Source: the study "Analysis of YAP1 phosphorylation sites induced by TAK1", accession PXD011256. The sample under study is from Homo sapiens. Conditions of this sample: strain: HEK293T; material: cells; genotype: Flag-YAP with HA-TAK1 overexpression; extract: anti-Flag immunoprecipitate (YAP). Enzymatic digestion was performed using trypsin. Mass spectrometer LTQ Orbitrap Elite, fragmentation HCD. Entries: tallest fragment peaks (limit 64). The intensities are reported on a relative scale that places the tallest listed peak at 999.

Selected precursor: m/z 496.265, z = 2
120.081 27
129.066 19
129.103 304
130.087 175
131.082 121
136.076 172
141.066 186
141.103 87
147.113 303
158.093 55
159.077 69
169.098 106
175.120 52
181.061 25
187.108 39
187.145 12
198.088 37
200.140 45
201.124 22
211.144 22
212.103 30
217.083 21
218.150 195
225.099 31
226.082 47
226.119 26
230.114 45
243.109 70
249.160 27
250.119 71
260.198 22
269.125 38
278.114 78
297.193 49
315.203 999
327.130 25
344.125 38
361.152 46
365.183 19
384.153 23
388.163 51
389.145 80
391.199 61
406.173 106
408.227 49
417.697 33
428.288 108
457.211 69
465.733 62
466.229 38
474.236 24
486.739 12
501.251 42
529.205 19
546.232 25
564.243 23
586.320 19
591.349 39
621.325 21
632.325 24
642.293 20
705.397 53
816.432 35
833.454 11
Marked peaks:
- y1 +K, 147.113
- y2 +A, 218.150
- y3 +P, 315.203
- y4 +I, 428.288
- y5 +Y, 591.349
- y6 +N, 705.397
- y7 +Q, 833.454
- b2 +GT, 159.077
- b5 +QNY, 564.243
- y1-H2O, 129.103
- y1-NH3, 130.087
- y2-H2O, 200.140
- y2-NH3, 201.124
- y3-H2O, 297.193
- y7-NH3, 816.432
- b2-H2O, 141.066
- b3-H2O, 269.125
- b4-NH3, 384.153
- b5-H2O, 546.232
- a2, 131.082
- int PA-CO, 141.103
- int PA, 169.098
- int IP, 211.144
- int TQ-H2O, 212.103
- int TQ, 230.114
- int QN, 243.109
- int NY-CO, 250.119
- int NY, 278.114
- int NYI, 391.199
- int QNY, 406.173
- Imm-Y, 136.076
Ranked matches: {"GTQNYIPAK": "99%"}
Modifications: none; Elemental formula: C44H70N12O14; Bonds covered: 7 of 8; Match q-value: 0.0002; Protein's organism: Homo sapiens; Order taken from the database: G1-T2